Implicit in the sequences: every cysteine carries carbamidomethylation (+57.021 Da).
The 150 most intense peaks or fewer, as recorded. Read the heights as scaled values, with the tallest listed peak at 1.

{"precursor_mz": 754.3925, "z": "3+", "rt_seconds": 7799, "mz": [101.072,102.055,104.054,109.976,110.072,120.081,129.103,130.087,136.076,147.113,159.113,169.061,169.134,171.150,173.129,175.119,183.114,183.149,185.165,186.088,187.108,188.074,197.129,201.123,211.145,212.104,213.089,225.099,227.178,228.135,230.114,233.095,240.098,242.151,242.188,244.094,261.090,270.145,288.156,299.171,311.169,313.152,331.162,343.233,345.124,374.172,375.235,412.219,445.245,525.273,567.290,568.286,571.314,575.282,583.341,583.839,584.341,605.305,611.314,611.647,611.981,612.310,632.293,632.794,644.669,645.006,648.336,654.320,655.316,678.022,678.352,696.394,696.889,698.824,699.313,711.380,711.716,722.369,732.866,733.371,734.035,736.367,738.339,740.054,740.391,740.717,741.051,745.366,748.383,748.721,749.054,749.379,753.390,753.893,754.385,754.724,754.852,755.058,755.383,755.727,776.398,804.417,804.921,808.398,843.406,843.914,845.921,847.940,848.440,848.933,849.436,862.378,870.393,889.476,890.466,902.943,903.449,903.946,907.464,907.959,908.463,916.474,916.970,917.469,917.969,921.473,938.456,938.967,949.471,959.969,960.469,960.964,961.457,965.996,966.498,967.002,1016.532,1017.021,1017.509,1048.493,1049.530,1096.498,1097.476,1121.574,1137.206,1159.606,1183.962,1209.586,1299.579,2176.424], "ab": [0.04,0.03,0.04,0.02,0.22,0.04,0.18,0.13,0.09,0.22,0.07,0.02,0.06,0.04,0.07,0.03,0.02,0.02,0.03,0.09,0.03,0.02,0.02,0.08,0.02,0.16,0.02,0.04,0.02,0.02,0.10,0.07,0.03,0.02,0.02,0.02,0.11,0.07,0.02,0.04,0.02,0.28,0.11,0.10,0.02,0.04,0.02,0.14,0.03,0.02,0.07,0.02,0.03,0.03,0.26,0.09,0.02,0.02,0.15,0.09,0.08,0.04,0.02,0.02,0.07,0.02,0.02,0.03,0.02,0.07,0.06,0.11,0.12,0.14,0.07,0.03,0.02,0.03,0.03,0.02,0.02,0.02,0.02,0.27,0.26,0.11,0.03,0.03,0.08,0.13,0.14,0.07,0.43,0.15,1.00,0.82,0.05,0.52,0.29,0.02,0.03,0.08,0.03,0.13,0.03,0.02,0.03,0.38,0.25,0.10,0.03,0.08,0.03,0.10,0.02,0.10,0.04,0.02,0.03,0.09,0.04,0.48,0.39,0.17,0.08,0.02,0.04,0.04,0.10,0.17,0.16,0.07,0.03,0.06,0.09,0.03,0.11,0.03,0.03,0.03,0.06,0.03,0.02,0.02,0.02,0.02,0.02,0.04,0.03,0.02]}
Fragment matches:
147.113: y1+
343.233: y3+
571.314: y5+
583.341: y10++
696.394: y12++
804.417: y14++
847.940: y15++
916.474: y16++
965.996: y17++
1016.532: y18++
678.022: y18+++
230.114: b2+
331.162: b3+
567.290: b5+
654.320: b6+
870.393: b8+
1096.498: b10+
732.866: b13++
845.921: b15++
902.943: b16++
959.969: b17++
129.103: y1-H2O+
130.087: y1-NH3+
907.464: y16-H2O++
907.959: y16-NH3++
212.104: b2-H2O+
313.152: b3-H2O+
412.219: b4-H2O+
1049.530: b19-NH3++
748.383: p-H2O+++
748.721: p-NH3+++
754.385: p+++
169.134: internal-PV-CO
173.129: internal-VT-CO
183.114: internal-VT-H2O
183.149: internal-IP-CO
197.129: internal-PV
201.123: internal-VT
211.145: internal-IP
225.099: internal-HS
244.094: internal-EN
311.169: internal-NPV
102.055: Imm-E
110.072: Imm-H
583.839: y10++ isotope
584.341: y10++ 2nd isotope
678.352: y18+++ isotope
733.371: b13++ isotope
749.054: p-NH3+++ isotope
754.724: p+++ isotope
755.058: p+++ 2nd isotope
804.921: y14++ isotope
848.440: y15++ isotope
903.449: b16++ isotope
903.946: b16++ 2nd isotope
908.463: y16-NH3++ isotope
916.970: y16++ isotope
917.469: y16++ 2nd isotope
917.969: y16++ 3rd isotope
960.469: b17++ isotope
960.964: b17++ 2nd isotope
966.498: y17++ isotope
967.002: y17++ 2nd isotope
Ranking:
1. [Carbamyl]-SVTVHSSEPEVRIPENNPVK, 99%
Modifications: carbamylation on the N-terminus; Calculated mass: 2260.1448 Da; Precursor mass error: +4.8 ppm; Cleavages seen: 12 of 19; From protein: Junctional adhesion molecule A (F11R, Q9Y624); Residues: 28-47; Precursor neutral mass: 2260.156 Da; Order taken from the database: S1-V2, S7-E8, P9-E10, V11-I13, P14-E15, P18-V19

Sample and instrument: Species: Homo sapiens. Recorded for this sample: material: cell line; strain: TYKNU. The method of fragmentation was HCD.